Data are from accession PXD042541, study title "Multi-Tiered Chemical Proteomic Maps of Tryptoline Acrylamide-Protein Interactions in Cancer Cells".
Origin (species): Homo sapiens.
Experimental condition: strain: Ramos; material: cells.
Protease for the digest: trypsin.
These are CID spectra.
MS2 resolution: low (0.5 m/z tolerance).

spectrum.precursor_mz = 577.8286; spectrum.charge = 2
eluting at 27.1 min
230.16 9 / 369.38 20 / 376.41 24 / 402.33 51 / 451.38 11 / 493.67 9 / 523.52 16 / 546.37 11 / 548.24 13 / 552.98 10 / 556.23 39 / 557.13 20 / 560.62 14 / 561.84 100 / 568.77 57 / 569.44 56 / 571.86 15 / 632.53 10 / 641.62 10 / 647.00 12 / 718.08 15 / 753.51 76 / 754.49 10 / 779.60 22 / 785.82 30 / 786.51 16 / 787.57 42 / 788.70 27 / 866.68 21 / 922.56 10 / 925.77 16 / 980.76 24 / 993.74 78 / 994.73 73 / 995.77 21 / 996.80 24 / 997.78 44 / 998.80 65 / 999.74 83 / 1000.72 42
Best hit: (+304.21)-AFTEINR
Chance of being right: 0.98
Calculated monoisotopic mass: 1153.6416 Da | Explained intensity: 25% | Observed mass: 1153.643 Da | Residues whose order the peaks leave open: T3-E4
Peak labels:
b1 376.41
y3 402.33
b2 523.52
p-H2O++ 568.77
y5 632.53
b4 753.51
b4 M+1 754.49
y6 779.60
b5 866.68
b6 980.76